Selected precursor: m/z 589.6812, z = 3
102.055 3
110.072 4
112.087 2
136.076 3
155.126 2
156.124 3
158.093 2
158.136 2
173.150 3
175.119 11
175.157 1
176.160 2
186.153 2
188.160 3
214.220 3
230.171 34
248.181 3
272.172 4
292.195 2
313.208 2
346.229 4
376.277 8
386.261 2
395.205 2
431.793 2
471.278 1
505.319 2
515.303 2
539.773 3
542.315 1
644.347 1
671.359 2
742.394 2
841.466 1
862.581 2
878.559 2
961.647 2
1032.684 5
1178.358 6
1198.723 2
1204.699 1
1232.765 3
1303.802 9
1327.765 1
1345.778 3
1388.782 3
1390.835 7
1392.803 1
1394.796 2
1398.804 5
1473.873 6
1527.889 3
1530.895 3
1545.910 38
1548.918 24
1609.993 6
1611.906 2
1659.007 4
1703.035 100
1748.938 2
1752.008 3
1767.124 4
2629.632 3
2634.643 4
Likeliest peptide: [+229.1629]-M[+15.9949]SAAEAVK[+229.1629]EK[+229.1629]
How sure: highly likely
Chemical formula: C68[13C]12H138N15[15N]3O23S
Monoisotopic mass: 1766.0217 Da
Bond coverage: 8 of 9
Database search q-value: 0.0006
Protein match: Desmoplakin (DSP, P15924)
Location: 2707-2716
Observed mass: 1766.022 Da
Order not fixed by the main ion series: A4-E5
Fragment matches:
102.055 3 imm. E
110.072 4 ?
112.087 2 ?
136.076 3 ?
155.126 2 ?
156.124 3 ?
158.093 2 ?
158.136 2 ?
173.150 3 ?
175.119 11 ?
175.157 1 ?
176.160 2 ?
186.153 2 ?
188.160 3 ?
214.220 3 ?
230.171 34 whole tag
248.181 3 ?
272.172 4 ?
292.195 2 ?
313.208 2 ?
346.229 4 ?
376.277 8 y1
386.261 2 ?
395.205 2 ?
431.793 2 y3²⁺
471.278 1 b3-CH4SO
505.319 2 y2
515.303 2 ?
539.773 3 ?
542.315 1 b4-CH4SO
644.347 1 ?
671.359 2 b5-CH4SO
742.394 2 b6-CH4SO
841.466 1 b7-CH4SO
862.581 2 y3
878.559 2 ?
961.647 2 y4
1032.684 5 y5
1178.358 6 ?
1198.723 2 b8-CH4SO
1204.699 1 ?
1232.765 3 y7
1303.802 9 y8
1327.765 1 b9-CH4SO
1345.778 3 ?
1388.782 3 ?
1390.835 7 y9
1392.803 1 ?
1394.796 2 ?
1398.804 5 ?
1473.873 6 ?
1527.889 3 ?
1530.895 3 ?
1545.910 38 ?
1548.918 24 ?
1609.993 6 ?
1611.906 2 ?
1659.007 4 ?
1703.035 100 ?
1748.938 2 ?
1752.008 3 ?
1767.124 4 ?
2629.632 3 ?
2634.643 4 ?

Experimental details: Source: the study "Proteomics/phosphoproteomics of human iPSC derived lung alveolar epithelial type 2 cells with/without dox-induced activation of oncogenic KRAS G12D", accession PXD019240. Source organism: Homo sapiens. Sample details: strain: iPSC line with NKX2-1 GFP and SFTPC tdTomato reporters; material: iPSC-derived alveolar epithelial type 2 cells; genotype: doxycycline-inducible KRAS G12D in AAVS1; extract: whole proteome; tmt mix: doxycycline vs vehicle. Digestion was done with trypsin. Instrument | Q Exactive HF-X. Charge deconvolution was applied to those fragments whose charge was readable.